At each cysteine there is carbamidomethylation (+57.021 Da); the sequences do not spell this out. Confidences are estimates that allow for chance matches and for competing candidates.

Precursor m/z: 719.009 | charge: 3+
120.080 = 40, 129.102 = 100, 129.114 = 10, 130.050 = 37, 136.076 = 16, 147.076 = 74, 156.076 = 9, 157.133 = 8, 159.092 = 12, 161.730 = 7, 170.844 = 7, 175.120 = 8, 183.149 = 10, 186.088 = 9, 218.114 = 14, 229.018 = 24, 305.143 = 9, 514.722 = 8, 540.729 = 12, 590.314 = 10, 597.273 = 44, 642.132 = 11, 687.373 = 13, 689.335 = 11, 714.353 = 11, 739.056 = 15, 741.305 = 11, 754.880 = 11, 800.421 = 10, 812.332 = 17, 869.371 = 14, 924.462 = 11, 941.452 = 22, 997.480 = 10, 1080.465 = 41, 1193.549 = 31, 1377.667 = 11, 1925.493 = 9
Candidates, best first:
1. KSFCSMAGPNLIAIGSSESAQ (confidence 90%)
Modified residues: only the fixed ones
Molecular formula: C90H147N25O32S2
Intensity explained: 50%
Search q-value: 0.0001
Protein: N(G),N(G)-dimethylarginine dimethylaminohydrolase 1 (DDAH1, O94760)
Protein's organism: Homo sapiens
Neutral mass: 2154.005 Da
Residues whose order the peaks leave open: K1-M6, P9-N10, I12-A13, I14-E18
Ion assignments: F immonium 120.080, y1-17 130.050, y1 147.076, y2 218.114, y3 305.143, b10^2 540.729, b11^2 597.273, b13^2 689.335, b6 741.305, b7 812.332, b8 869.371, b10 1080.465, b11 1193.549, b13 1377.667

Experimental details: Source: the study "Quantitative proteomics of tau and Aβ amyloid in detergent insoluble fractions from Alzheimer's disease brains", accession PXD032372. Taxon: Homo sapiens. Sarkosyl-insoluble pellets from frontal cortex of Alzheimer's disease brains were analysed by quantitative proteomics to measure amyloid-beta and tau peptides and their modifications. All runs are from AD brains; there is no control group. Proteins were cut into peptides with Lys-N. Fragmentation: HCD; instrument: Orbitrap Eclipse.